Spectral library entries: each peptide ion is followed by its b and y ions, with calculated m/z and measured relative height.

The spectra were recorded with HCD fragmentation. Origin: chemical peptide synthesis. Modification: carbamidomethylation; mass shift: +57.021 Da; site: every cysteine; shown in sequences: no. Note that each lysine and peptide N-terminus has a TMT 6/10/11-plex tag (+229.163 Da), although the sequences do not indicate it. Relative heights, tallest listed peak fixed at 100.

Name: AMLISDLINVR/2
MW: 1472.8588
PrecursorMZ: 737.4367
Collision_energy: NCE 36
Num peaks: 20
175.119 55 y1
274.187 11 y2
301.207 64 b1
388.230 8 y3
432.248 57 b2
501.314 5 y4
545.332 49 b3
614.398 100 y5
658.416 27 b4
729.425 9 y6
745.448 7 b5
816.457 19 y7
860.475 63 b6
929.541 18 y8
973.559 24 b7
1042.625 13 y9
1086.643 8 b8
1173.666 15 y10
1200.686 5 b9
1299.754 3 b10

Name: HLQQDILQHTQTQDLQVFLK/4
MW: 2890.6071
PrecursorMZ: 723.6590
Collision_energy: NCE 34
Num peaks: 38
245.184 1 y2^2+
304.690 6 b3^2+
318.718 4 y3^2+
367.229 7 b1
368.252 1 y4^2+
368.719 5 b4^2+
376.276 83 y1
426.232 32 b5^2+
480.313 6 b2
482.774 11 b6^2+
489.360 78 y2
524.621 2 b11^3+
539.316 3 b7^2+
558.304 4 b12^3+
600.990 2 b13^3+
603.346 2 b8^2+
608.372 6 b3
636.428 100 y3
639.332 28 b14^3+
671.875 6 b9^2+
677.027 2 b15^3+
719.713 2 b16^3+
722.399 8 b10^2+
735.497 36 y4
752.736 4 b17^3+
786.428 14 b11^2+
836.952 9 b12^2+
851.457 9 b5
863.555 8 y5
900.981 8 b13^2+
958.495 67 b14^2+
964.541 5 b6
1015.037 19 b15^2+
1077.625 6 b7
1079.066 26 b16^2+
1128.600 3 b17^2+
1205.684 7 b8
1342.743 2 b9

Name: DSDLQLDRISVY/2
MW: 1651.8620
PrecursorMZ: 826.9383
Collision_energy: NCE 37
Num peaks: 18
182.081 7 y1
281.150 5 y2
345.197 37 b1
432.229 10 b2
547.256 100 b3
586.809 28 b8^2+
637.367 61 y5
660.340 39 b4
686.867 14 b10^2+
752.394 8 y6
788.399 65 b5
865.478 8 y7
901.483 18 b6
993.536 8 y8
1016.510 49 b7
1106.620 68 y9
1221.647 6 y10
1308.679 33 y11

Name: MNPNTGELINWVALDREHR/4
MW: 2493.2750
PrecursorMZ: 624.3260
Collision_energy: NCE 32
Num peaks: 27
159.089 3 W immonium
175.119 20 y1
299.164 9 y4^2+
312.178 25 y2
361.211 13 b1
413.220 2 y6^2+
441.220 2 y3
448.738 8 y7^2+
475.254 100 b2
498.273 14 y8^2+
572.306 1 b3
591.312 27 y9^2+
597.322 11 y4
648.334 92 y10^2+
674.017 2 y17^3+
686.349 28 b4
704.876 67 y11^2+
761.418 45 y12^2+
787.397 5 b5
825.939 21 y13^2+
844.418 3 b6
854.450 46 y14^2+
896.470 5 y7
904.974 21 y15^2+
961.995 2 y16^2+
973.461 8 b7
1086.545 2 b8